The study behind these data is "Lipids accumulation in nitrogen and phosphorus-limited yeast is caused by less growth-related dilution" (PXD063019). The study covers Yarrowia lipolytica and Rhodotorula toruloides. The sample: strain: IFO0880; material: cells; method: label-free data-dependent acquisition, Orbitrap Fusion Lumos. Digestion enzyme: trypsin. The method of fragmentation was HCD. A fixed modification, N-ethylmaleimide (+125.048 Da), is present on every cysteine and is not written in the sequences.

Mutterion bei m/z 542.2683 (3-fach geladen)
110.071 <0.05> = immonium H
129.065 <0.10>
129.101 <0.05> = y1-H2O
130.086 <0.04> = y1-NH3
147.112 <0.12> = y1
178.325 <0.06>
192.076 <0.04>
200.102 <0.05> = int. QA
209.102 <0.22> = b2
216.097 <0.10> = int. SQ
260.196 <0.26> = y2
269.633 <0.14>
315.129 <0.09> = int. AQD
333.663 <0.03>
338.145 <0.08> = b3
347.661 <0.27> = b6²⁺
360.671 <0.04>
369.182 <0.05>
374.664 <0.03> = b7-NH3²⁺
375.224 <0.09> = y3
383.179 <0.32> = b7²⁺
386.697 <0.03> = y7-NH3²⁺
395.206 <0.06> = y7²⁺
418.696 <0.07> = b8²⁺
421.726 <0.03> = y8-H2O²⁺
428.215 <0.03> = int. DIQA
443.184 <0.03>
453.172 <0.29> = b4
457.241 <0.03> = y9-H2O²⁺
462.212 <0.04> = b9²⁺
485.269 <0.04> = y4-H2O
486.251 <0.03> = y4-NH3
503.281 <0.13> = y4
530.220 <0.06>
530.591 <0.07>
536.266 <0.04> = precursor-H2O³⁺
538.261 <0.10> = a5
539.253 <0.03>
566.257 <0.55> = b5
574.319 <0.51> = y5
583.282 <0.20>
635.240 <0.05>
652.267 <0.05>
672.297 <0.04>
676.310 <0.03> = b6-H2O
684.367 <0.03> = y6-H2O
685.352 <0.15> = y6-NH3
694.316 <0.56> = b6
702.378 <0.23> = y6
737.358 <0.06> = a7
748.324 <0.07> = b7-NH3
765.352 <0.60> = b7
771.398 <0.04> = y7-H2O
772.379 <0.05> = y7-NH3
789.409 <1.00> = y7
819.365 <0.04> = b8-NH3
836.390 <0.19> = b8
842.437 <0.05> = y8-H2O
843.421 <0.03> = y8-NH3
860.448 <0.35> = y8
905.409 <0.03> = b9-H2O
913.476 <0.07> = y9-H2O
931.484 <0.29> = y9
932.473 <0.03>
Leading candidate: AHEDIQAASQAQDIK
Assignment confidence: secure, 99%
Mods: none
Intensity explained: 88%
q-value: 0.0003
Residues the ladder does not order: A1-H2